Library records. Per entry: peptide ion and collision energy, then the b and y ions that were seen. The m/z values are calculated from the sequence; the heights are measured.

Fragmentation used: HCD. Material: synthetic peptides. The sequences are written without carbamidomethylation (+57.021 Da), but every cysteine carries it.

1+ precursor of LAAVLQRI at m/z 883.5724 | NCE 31
```text
185.128;3 b(2)
256.166;14 b(3)
288.203;3 y(2)
355.234;14 b(4)
416.262;3 y(3)
468.318;6 b(5)
529.346;3 y(4)
596.377;3 b(6)
752.478;9 b(7)
770.488;100 y(7)
```

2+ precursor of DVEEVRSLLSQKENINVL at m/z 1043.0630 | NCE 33
```text
132.102;1 y(1)
215.103;31 b(2)
231.170;6 y(2)
344.145;19 b(3)
345.213;6 y(3)
458.297;1 y(4)
473.188;24 b(4)
521.282;3 b(9)²⁺
564.798;3 b(10)²⁺
572.256;6 b(5)
628.828;3 b(11)²⁺
692.875;3 b(12)²⁺
728.357;28 b(6)
757.396;49 b(13)²⁺
814.418;94 b(14)²⁺
829.478;10 y(7)
870.960;39 b(15)²⁺
927.981;33 b(16)²⁺
928.473;82 b(8)
936.015;3 y(16)²⁺
977.516;25 b(17)²⁺
985.549;4 y(17)²⁺
1041.557;100 b(9)
1044.568;6 y(9)
1128.589;31 b(10)
1256.648;56 b(11)
1384.743;15 b(12)
1513.786;4 b(13)
```

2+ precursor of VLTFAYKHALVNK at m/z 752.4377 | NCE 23
```text
147.113;11 y(1)
213.160;23 b(2)
261.156;55 y(2)
314.207;18 b(3)
360.224;28 y(3)
473.308;9 y(4)
516.287;7 b(9)²⁺
522.303;6 y(9)²⁺
532.313;16 b(5)
544.345;16 y(5)
595.838;30 y(10)²⁺
622.364;17 b(11)²⁺
646.362;100 y(11)²⁺
679.385;42 b(12)²⁺
681.404;37 y(6)
695.376;12 b(6)
702.904;28 y(12)²⁺
809.499;17 y(7)
823.471;7 b(7)
972.562;32 y(8)
1031.567;14 b(9)
1043.600;24 y(9)
1144.651;25 b(10)
1190.668;14 y(10)
1243.720;41 b(11)
1291.716;25 y(11)
```

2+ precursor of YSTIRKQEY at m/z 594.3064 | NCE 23
```text
182.081;4 y(1)
251.103;12 b(2)
311.124;8 y(2)
439.182;9 y(3)
439.248;11 b(7)²⁺
469.259;30 y(7)²⁺
503.769;100 b(8)²⁺
512.775;82 y(8)²⁺
567.277;9 y(4)
621.336;9 b(5)
723.378;10 y(5)
749.430;26 b(6)
877.489;20 b(7)
937.510;18 y(7)
1024.542;9 y(8)
```

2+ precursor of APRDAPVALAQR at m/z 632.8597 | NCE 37
```text
169.097;11 b(2)
175.119;84 y(1)
303.178;8 y(2)
304.661;12 b(6)²⁺
325.198;19 b(3)
354.195;13 b(7)²⁺
374.215;14 y(3)
377.732;3 y(7)²⁺
389.714;22 b(8)²⁺
440.225;43 b(4)
446.256;8 b(9)²⁺
481.775;2 b(10)²⁺
487.299;11 y(4)
511.262;15 b(5)
548.815;24 y(10)²⁺
558.336;20 y(5)
597.341;23 y(11)²⁺
608.315;1 b(6)
657.404;10 y(6)
707.383;26 b(7)
754.457;100 y(7)
778.421;73 b(8)
825.494;71 y(8)
891.505;28 b(9)
940.521;58 y(9)
962.542;27 b(10)
1090.600;16 b(11)
1096.622;1 y(10)
```

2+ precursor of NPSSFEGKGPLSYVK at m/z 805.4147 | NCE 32
```text
147.113;69 y(1)
212.103;86 b(2)
246.181;41 y(2)
299.135;17 b(3)
386.167;14 b(4)
409.245;21 y(3)
496.277;31 y(4)
539.301;10 y(10)²⁺
601.296;7 b(12)²⁺
612.835;17 y(11)²⁺
656.351;21 y(12)²⁺
662.278;17 b(6)
682.828;10 b(13)²⁺
699.867;38 y(13)²⁺
706.413;17 y(6)
748.393;100 y(14)²⁺
763.435;86 y(7)
847.394;17 b(8)
891.530;17 y(8)
904.416;10 b(9)
948.551;76 y(9)
1077.594;38 y(10)
1114.553;10 b(11)
1201.585;7 b(12)
1224.662;38 y(11)
1311.694;41 y(12)
1364.648;10 b(13)
1398.726;24 y(13)
```

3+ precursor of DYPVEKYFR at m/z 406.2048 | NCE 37
```text
175.119;93 y(1)
307.176;8 y(4)²⁺
322.187;29 y(2)
469.758;9 y(7)²⁺
485.251;46 y(3)
613.346;56 y(4)
742.388;100 y(5)
841.457;57 y(6)
```

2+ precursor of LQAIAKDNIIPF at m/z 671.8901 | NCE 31
```text
242.150;9 b(2)
263.139;100 y(2)
313.187;9 b(3)
376.223;2 y(3)
426.271;3 b(4)
427.740;1 b(8)²⁺
497.308;2 b(5)
625.403;2 b(6)
740.430;2 b(7)
854.473;5 b(8)
967.557;13 b(9)
1080.641;12 b(10)
1101.630;1 y(10)
```

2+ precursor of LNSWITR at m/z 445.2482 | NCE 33
```text
175.119;17 y(1)
228.134;24 b(2)
276.167;22 y(2)
315.166;6 b(3)
389.251;54 y(3)
575.330;33 y(4)
662.362;100 y(5)
776.405;55 y(6)
```